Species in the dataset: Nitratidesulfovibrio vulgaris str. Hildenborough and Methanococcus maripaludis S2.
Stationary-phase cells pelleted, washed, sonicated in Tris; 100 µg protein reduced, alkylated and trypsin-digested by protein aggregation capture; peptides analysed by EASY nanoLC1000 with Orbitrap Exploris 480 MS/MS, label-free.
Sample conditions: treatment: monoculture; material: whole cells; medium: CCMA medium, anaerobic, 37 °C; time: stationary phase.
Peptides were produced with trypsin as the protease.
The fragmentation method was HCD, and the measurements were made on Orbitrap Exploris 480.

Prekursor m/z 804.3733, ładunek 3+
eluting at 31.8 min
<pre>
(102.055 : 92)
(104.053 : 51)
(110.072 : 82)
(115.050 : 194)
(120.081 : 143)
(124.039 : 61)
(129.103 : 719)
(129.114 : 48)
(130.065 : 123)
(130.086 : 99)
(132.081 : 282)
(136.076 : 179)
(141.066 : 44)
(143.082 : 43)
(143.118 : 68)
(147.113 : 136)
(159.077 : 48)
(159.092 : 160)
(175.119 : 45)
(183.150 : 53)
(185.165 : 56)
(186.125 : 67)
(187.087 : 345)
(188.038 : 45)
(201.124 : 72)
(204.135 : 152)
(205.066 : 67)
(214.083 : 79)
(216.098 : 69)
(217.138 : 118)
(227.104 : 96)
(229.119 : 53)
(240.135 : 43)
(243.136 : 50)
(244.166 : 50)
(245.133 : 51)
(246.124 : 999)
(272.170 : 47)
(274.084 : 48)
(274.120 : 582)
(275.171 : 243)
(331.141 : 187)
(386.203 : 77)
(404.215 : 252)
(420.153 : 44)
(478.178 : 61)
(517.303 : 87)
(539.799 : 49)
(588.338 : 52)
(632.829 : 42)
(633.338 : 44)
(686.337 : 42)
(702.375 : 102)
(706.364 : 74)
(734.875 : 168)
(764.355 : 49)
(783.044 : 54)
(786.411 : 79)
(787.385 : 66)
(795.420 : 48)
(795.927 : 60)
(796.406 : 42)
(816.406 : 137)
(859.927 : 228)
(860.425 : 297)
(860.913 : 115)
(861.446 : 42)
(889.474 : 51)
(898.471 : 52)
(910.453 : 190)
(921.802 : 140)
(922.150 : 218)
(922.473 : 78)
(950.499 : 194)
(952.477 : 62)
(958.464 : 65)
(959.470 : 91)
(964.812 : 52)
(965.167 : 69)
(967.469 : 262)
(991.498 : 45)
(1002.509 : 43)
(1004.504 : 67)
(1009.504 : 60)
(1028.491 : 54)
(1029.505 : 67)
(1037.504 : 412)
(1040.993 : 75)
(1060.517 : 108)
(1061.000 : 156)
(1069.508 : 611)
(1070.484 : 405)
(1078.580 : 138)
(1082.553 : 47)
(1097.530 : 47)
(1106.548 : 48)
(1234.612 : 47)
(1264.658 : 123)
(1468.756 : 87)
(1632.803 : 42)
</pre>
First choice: SWGM[+15.9949]NTSYGFGEKFTNAIEAGK (99%)
Chemical formula: C107H155N27O35S | Theoretical neutral mass: 2410.0900 Da | Error: +3.4 ppm | Explained intensity: 64% | Backbone bonds with an ion: 18 of 21 | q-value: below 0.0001 | Source protein: DUF2193 domain-containing protein (MMP0961, Q6LYM9) | Species: Methanococcus maripaludis | Observed mass: 2410.098 Da
Matched peaks: 102.06 immonium E, 104.05 immonium M, 120.08 immonium F, 129.10 y1-H2O, 130.09 y1-NH3, 136.08 immonium Y, 147.11 y1, 159.09 immonium W, 186.13 y2-H2O, 204.14 y2, 205.07 int GM[+15.9949], 216.10 int NT, 243.14 int IE, 246.12 a2, 274.12 b2, 275.17 y3, 331.14 b3, 386.20 y4-H2O, 404.22 y4, 420.15 int GM[+15.9949]NT, 478.18 b4, 517.30 y5, 539.80 y10^2, 588.34 y6, 632.83 y12^2, 702.38 y7, 706.36 y13^2, 734.88 y14^2, 783.04 prec-CH4SO^3, 786.41 y8-NH3, 816.41 y15^2, 859.93 y16^2, 860.43 y16^2 M+1, 910.45 y17^2, 950.50 y9, 958.46 y18-H2O^2, 967.47 y18^2, 1037.50 y20-CH4SO^2, 1040.99 y19^2, 1061.00 y20-NH3^2, 1069.51 y20^2, 1078.58 y10, 1264.66 y12, 1468.76 y14